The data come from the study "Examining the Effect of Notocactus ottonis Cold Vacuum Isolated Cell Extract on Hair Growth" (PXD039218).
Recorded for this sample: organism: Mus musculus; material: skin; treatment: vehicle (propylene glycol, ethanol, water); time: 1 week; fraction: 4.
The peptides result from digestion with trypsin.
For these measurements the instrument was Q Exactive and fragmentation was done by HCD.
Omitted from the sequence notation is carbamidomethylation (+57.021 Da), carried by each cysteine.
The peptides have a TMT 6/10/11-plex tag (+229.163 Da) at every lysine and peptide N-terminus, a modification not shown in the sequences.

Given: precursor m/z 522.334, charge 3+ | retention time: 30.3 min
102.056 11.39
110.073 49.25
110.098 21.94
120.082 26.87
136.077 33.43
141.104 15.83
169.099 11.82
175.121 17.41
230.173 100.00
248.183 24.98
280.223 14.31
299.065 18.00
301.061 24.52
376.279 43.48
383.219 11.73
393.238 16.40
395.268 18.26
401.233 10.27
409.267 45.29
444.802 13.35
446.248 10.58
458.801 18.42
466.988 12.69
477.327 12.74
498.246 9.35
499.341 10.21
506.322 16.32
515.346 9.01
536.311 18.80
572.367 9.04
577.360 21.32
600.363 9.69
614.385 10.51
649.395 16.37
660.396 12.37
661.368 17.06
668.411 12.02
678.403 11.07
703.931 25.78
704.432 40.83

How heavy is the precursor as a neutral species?
M = (m/z − 1.00728) × 3 = 1563.980 Da.

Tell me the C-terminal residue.
K (lysine).

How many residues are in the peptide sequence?
Number of residues: 7.

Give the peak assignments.
102.06 immonium E
230.17 whole tag
376.28 y1
409.27 b3 2+
458.80 b4 2+
515.35 b5 2+
536.31 y2
649.40 y3

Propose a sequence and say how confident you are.
#1 KTEVLCK (good, 95%)

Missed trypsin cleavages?
Yes, 1: after K1.